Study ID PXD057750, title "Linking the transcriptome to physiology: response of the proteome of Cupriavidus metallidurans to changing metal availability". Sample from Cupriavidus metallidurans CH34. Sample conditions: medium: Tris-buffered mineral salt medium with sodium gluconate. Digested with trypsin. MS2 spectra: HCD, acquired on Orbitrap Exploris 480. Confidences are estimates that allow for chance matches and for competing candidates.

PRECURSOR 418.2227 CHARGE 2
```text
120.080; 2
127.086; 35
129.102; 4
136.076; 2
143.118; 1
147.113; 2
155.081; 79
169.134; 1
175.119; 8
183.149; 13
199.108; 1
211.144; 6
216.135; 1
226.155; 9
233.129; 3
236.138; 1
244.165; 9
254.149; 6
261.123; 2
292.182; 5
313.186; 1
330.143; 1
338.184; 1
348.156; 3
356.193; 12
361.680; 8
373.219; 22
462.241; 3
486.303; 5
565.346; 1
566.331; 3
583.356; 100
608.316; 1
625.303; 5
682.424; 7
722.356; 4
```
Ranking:
  LPYSMPK, probability 0.99
Mods: none; Theoretical neutral mass: 834.4310 Da; Explained intensity: 18%; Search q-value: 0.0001; Protein match: Extra-cytoplasmatic solute receptor (bug, Q1LFC4); Residues: 137-143; Neutral mass: 834.431 Da; Residues the ladder does not order: S4-M5
Annotation: 129.10: y1-H2O, 136.08: immonium Y, 147.11: y1, 183.15: a2, 211.14: b2, 226.16: y2-H2O, 244.17: y2, 361.68: y6++, 462.24: y4, 625.30: y5, 722.36: y6